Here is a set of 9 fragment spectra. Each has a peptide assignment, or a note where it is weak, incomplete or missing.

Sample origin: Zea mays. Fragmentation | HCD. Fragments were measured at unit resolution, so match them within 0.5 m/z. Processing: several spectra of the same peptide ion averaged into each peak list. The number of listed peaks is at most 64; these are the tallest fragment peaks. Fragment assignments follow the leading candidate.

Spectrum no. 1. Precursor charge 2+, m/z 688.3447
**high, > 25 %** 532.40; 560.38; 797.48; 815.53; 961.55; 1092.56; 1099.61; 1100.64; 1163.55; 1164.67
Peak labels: y6 at 532.40 | y10 at 961.55 | y11 at 1092.56 | y12 at 1163.55 | y9-NH3 at 797.48 | y12 13C at 1164.67
Candidate sequences:
* LVAMM[Oxidation]NPAAGAASR | 85%
Modifications: oxidation on M5
Share of listed intensity explained: 61%

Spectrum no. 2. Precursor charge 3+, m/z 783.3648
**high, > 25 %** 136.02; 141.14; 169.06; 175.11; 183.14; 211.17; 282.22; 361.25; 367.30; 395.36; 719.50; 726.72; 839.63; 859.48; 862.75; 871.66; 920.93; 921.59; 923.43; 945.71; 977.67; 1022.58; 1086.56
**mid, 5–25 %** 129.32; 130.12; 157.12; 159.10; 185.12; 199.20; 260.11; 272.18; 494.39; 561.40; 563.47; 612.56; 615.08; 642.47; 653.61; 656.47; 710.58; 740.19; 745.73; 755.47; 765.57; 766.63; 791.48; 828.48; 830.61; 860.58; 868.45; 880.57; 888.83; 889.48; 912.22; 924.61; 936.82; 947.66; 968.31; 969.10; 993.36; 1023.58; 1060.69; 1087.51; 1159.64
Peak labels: y1 at 175.11 | y2 at 361.25 | y4 at 561.40 | y6 at 719.50 | y8 at 923.43 | y9 at 1086.56 | y10²⁺ at 612.56 | y12²⁺ at 726.72 | y13²⁺ at 791.48 | y14²⁺ at 871.66 | y15²⁺ at 920.93 | y16²⁺ at 977.67 | y19³⁺ at 745.73 | b2 at 211.17 | b3 at 282.22 | b4 at 395.36 | b10²⁺ at 563.47 | y1-H2O at 157.12 | y18-H2O²⁺ at 1060.69 | a2 at 183.14 | imm Y at 136.02 | imm W at 159.10 | y8 13C at 924.61
Candidate sequences:
* LPAILVC[Carbamidomethyl]ENN[Deamidated]HYGM[Oxidation]GTAEWR | 50%
* LPAILVC[Carbamidomethyl]EN[Deamidated]NHYGM[Oxidation]GTAEWR | 45%
Same sequence; the site is what is uncertain.

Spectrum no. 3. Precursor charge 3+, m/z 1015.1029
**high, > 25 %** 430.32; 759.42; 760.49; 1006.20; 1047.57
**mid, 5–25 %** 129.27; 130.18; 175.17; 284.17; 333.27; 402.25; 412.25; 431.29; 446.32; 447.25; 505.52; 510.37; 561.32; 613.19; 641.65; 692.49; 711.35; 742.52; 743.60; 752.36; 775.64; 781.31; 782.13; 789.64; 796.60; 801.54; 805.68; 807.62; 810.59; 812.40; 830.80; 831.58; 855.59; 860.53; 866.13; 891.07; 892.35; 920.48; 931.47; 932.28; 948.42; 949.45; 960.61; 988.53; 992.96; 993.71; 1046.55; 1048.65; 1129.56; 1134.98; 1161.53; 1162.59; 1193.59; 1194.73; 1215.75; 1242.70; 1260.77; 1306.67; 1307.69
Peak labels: y3 at 333.27 | y4 at 430.32 | y5 at 561.32 | y7 at 759.42 | y9 at 931.47 | y10 at 1046.55 | y11 at 1193.59 | y12 at 1306.67 | y15²⁺ at 775.64 | b6 at 801.54 | b7 at 948.42 | b8 at 1047.57 | y4-H2O at 412.25 | a7 at 920.48 | y8 or b15-H2O²⁺ at 860.53 | y4 13C at 431.29 | y7 13C at 760.49 | y11 13C at 1194.73
Candidate sequences:
* LQFHDC[Carbamidomethyl]FVN[Deamidated]GC[Carbamidomethyl]DGSVLM[Oxidation]DATPTMPGEK | 98%
Modifications: carbamidomethylation on C6, deamidation on N9, carbamidomethylation on C11 and oxidation on M17
Share of listed intensity explained: 44%

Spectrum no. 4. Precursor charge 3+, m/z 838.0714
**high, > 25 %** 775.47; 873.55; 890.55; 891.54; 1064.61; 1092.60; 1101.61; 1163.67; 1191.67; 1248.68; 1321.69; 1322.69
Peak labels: y8 at 873.55 | y10 at 1101.61 | y12 at 1321.69 | b9 at 890.55 | b11 at 1092.60 | b12 at 1191.67 | b13 at 1248.68 | b9 13C at 891.54 | y12 13C at 1322.69
Candidate sequences:
* RAGGTVFSNMAVGYNNVDVEAANR | 90%
Modifications: none
Share of listed intensity explained: 83%

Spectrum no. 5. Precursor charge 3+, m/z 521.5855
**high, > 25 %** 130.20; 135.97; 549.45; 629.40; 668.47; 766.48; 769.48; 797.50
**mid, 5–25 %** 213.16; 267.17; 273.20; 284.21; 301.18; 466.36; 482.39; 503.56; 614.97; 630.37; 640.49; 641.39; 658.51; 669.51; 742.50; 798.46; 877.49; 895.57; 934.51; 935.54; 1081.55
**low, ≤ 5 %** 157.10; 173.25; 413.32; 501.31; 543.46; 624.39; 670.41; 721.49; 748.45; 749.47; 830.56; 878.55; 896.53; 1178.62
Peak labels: y4 at 466.36 | y5 at 629.40 | y6 at 766.48 | y7 at 895.57 | y8 at 1081.55 | y9 at 1178.62 | b4 at 482.39 | b5 at 668.47 | b6 at 797.50 | b7 at 934.51 | b8²⁺ at 549.45 | b9²⁺ at 614.97 | b10²⁺ at 658.51 | y1-NH3 at 130.20 | y6-H2O at 748.45 | y7-H2O at 877.49 | a5 at 640.49 | a6 at 769.48 | y5 13C at 630.37 | b5 13C at 669.51 | b6 13C at 798.46 | y7-H2O 13C at 878.55 | y7 13C at 896.53 | b7 13C at 935.54
Candidate sequences:
* RDIPWEHYMSTK | 99%
Modifications: none
Share of listed intensity explained: 79%

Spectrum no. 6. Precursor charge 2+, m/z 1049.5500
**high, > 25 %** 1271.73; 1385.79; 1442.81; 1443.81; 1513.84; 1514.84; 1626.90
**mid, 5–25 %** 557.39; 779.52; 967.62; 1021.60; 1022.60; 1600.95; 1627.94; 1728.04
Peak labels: y7 at 779.52 | y13 at 1385.79 | y14 at 1442.81 | y15 at 1513.84 | y16 at 1626.90 | y17 at 1728.04 | a6 at 557.39 | y14 13C at 1443.81 | y15 13C at 1514.84 | y16 13C at 1627.94
Candidate sequences:
* LGTVTLAGDSFEAGGSIIHPR | 90%
Modifications: none
Share of listed intensity explained: 81%

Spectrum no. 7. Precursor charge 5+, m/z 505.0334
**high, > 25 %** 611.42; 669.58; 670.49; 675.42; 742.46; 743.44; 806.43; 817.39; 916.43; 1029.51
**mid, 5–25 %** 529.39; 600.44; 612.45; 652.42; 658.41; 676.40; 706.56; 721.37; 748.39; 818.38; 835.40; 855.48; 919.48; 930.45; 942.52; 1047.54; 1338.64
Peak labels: y5 at 675.42 | y6 at 806.43 | y7 at 919.48 | y12 at 1338.64 | y5-NH3 at 658.41 | b6-NH3 at 652.42 | b9-NH3 at 1029.51 | a8 at 855.48 | b6 or y12²⁺ at 669.58 | y5 13C at 676.40
Candidate sequences:
* RAQAELVDYHGSGMSIMEM[Oxidation]SHR | 75%
* RAQAELVDYHGSGMSIM[Oxidation]EMSHR | 10%
Same sequence; the site is what is uncertain.

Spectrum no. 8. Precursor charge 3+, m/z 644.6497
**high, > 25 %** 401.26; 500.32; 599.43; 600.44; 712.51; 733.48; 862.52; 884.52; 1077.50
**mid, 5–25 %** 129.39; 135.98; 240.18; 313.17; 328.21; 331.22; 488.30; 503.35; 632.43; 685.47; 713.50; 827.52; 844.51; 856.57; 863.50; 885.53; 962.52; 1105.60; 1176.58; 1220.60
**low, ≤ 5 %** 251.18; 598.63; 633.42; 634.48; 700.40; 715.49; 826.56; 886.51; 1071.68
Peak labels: y4 at 503.35 | y5 at 632.43 | y6 at 733.48 | y7 at 862.52 | y9 at 1105.60 | y10 at 1220.60 | b3 at 401.26 | b4 at 500.32 | b5 at 599.43 | b6 at 712.51 | b7 at 827.52 | b8 at 884.52 | y7-H2O at 844.51 | a8 at 856.57 | y5 13C at 633.42 | b6 13C at 713.50 | y7 13C at 863.50 | b8 13C at 885.53
Candidate sequences:
* REDVVIN[Deamidated]GWETEQVEK | 99%
Modifications: deamidation on N7
Share of listed intensity explained: 72%

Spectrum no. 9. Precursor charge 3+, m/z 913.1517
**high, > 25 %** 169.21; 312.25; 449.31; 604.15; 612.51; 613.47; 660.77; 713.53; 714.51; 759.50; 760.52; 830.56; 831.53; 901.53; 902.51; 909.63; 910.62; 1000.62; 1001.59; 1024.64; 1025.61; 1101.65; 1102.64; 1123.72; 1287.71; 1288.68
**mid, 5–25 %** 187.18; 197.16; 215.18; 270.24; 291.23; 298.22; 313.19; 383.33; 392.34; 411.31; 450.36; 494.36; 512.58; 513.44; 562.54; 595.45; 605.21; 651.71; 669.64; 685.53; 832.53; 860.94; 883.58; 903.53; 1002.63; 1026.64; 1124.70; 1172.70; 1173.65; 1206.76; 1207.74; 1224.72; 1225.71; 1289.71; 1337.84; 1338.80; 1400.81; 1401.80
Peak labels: y3 at 291.23 | y4 at 392.34 | y5 at 449.31 | y6 at 612.51 | y7 at 759.50 | y8 at 830.56 | y9 at 901.53 | y10 at 1000.62 | y11 at 1101.65 | y12 at 1172.70 | y13 at 1287.71 | y14 at 1400.81 | b2 at 270.24 | b6 at 713.53 | b8 at 909.63 | b9 at 1024.64 | b10 at 1123.72 | b10²⁺ at 562.54 | b11 at 1224.72 | b12 at 1337.84 | b12²⁺ at 669.64 | b22²⁺ at 1173.65 | y6-NH3 at 595.45 | y9-H2O at 883.58 | y24-H2O²⁺ at 1225.71 | b11-H2O at 1206.76 | b11-NH3 at 1207.74 | a6 at 685.53 | y5 13C at 450.36 | b6 13C at 714.51 | y7 13C at 760.52 | y8 13C at 831.53 | y9 13C at 902.51 | y10 13C at 1001.59 | b9 13C at 1025.61 | y11 13C at 1102.64 | b10 13C at 1124.70
Candidate sequences:
* LRDLSQPVDVTLLDATVAAFYGTGSK | 99%
Modifications: none
Share of listed intensity explained: 68%